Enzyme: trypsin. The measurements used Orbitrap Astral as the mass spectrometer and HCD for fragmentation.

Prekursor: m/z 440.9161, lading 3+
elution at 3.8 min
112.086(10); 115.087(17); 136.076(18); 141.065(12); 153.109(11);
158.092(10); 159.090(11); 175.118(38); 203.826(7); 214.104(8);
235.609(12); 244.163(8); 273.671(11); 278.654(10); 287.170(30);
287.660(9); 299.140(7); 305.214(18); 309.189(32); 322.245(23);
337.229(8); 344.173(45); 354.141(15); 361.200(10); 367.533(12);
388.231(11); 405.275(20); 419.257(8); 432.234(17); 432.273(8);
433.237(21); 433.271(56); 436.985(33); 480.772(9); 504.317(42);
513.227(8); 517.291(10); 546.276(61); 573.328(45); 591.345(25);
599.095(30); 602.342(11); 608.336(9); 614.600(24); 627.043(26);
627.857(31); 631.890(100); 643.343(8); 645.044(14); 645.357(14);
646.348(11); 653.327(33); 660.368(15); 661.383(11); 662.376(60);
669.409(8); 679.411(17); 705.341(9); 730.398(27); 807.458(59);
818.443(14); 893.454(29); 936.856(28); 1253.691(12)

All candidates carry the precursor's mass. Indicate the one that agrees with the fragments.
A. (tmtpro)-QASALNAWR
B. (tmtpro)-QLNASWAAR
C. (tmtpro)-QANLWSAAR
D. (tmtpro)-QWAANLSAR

A fits best.

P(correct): 99%
Annotation:
- y1 +R, 175.118
- y2 +W, 361.200
- y3 +A, 432.234
- y4 +N, 546.276
- y6 +AL, 730.398
- b1 +(tmtpro)-Q, 433.271
- b3 +AS, 591.345
- b4 +A, 662.376
- y1-NH3, 158.092
- y2-NH3, 344.173
- b3-H2O, 573.328
- b4-NH3, 645.357
- a1, 405.275
- immonium R-NH3, 112.086
- immonium W, 159.090
- cleaved tag, 305.214